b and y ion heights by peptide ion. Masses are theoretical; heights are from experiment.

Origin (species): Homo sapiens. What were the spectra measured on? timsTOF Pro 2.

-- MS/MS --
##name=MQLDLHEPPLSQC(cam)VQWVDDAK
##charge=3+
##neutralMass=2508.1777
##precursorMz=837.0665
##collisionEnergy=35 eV
m/z,интенсивность [%],отнесение
431.209,100,y7++
448.204,67,y4
547.272,74,y5
587.800,65,b10++
601.301,38,b5
668.304,52,y11++
733.352,65,y6
775.361,60,b13++
821.898,65,y14++
861.410,38,y7
867.403,80,b7
960.479,17,y8
964.456,52,b8
1011.491,96,y17++
1120.509,50,y9
1125.547,56,y19++
1174.593,32,b10
1335.600,62,y11

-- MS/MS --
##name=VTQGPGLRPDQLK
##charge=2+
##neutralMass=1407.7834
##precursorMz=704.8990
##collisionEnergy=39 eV
m/z,интенсивность [%],отнесение
260.197,58,y2
386.203,100,b4
600.335,37,y5
756.436,32,y6
809.463,39,b8
869.520,53,y7
926.542,33,y8
1021.543,56,b10
1023.595,56,y9
1080.616,43,y10
1149.601,52,b11
1208.675,28,y11
1262.685,29,b12
1309.722,32,y12

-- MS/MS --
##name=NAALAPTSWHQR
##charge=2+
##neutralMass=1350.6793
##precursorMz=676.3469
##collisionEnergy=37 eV
m/z,интенсивность [%],отнесение
257.124,100,b3
370.208,33,b4
441.246,60,b5
626.316,24,y4
713.348,28,y5
814.395,39,y6
911.448,50,y7
912.457,65,b9
982.485,39,y8
1095.569,42,y9
1166.607,15,y10

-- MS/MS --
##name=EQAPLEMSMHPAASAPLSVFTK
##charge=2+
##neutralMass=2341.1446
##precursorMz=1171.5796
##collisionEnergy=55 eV
m/z,интенсивность [%],отнесение
395.229,64,y3
581.329,44,y5
668.325,51,b6
791.466,68,y7
886.398,89,b8
1017.438,50,b9
1020.572,100,y10
1154.497,38,b10
1188.662,93,y12

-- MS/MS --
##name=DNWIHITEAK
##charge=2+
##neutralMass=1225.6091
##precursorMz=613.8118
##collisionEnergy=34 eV
m/z,интенсивность [%],отнесение
347.193,29,y3
416.156,40,b3
448.240,48,y4
529.241,21,b4
561.324,44,y5
666.299,19,b5
698.383,100,y6
779.383,7,b6
811.467,53,y7
880.431,25,b7
997.547,27,y8
1009.474,18,b8
1080.511,28,b9
1111.589,11,y9

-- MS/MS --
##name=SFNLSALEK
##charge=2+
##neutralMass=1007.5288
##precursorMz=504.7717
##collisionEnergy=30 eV
m/z,интенсивность [%],отнесение
276.155,40,y2
349.151,46,b3
389.239,81,y3
460.277,33,y4
462.235,64,b4
547.309,45,y5
660.393,57,y6
733.388,42,b7
774.436,100,y7
921.504,52,y8

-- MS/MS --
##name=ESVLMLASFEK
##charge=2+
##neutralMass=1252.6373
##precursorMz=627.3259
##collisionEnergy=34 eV
m/z,интенсивность [%],отнесение
316.150,74,b3
423.224,44,y3
429.234,50,b4
510.256,100,y4
581.293,92,y5
694.377,98,y6
825.417,71,y7
938.502,86,y8
978.496,55,b9
1037.570,31,y9
1124.602,51,y10

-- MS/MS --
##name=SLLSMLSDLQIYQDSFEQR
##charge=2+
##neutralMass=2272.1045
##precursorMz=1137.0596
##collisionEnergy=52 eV
m/z,интенсивность [%],отнесение
314.207,59,b3
666.321,66,y5
732.396,100,b7
781.348,55,y6
909.406,17,y7
1072.469,73,y8
1185.553,39,y9
1313.612,34,y10
1426.696,55,y11

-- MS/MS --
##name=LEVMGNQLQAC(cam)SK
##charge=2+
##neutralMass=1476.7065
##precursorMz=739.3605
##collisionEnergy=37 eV
m/z,интенсивность [%],отнесение
342.202,100,b3
465.213,90,y4
593.271,92,y5
706.355,89,y6
834.414,66,y7
1005.478,80,y9
1136.519,67,y10
1235.587,81,y11

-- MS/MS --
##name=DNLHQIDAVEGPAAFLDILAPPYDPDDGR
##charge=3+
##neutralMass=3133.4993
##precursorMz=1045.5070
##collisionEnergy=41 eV
m/z,интенсивность [%],отнесение
516.225,50,y9++
559.247,28,y5
674.274,15,y6
680.828,23,b13++
716.347,62,b14++
721.363,27,b6
789.881,45,b15++
887.936,18,y16++
903.936,29,b17++
907.427,29,b8
960.479,37,b18++
1006.495,20,b9
1017.021,32,b19++
1031.443,100,y9
1052.539,28,b20++
1101.066,39,b21++
1102.480,26,y10
1135.538,18,b10
1192.559,26,b11
1215.564,14,y11
1328.648,6,y12
1360.649,3,b13

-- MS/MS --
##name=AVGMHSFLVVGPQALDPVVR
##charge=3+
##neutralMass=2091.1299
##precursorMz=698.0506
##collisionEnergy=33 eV
m/z,интенсивность [%],отнесение
470.309,53,y4
496.234,45,b5
497.788,82,y9++
521.281,71,b10++
526.298,66,y10++
583.266,84,b6
585.336,51,y5
698.420,25,y6
730.334,32,b7
769.457,32,y7
843.418,33,b8
897.515,79,y8
909.982,41,b18++
942.487,37,b9
994.568,19,y9
1041.555,63,b10
1051.589,30,y10
1098.576,100,b11

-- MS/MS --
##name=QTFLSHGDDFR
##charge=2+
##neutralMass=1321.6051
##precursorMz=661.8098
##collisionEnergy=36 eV
m/z,интенсивность [%],отнесение
322.187,100,y2
437.214,52,y3
490.266,84,b4
577.298,57,b5
609.263,27,y5
714.357,73,b6
746.322,65,y6
833.354,68,y7
946.438,13,y8
1001.432,60,b9
1093.506,52,y9

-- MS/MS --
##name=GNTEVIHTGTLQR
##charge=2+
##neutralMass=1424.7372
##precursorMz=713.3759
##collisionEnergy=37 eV
m/z,интенсивность [%],отнесение
273.119,47,b3
501.230,4,b5
574.331,27,y5
675.378,100,y6
812.437,52,y7
925.521,39,y8
1024.590,53,y9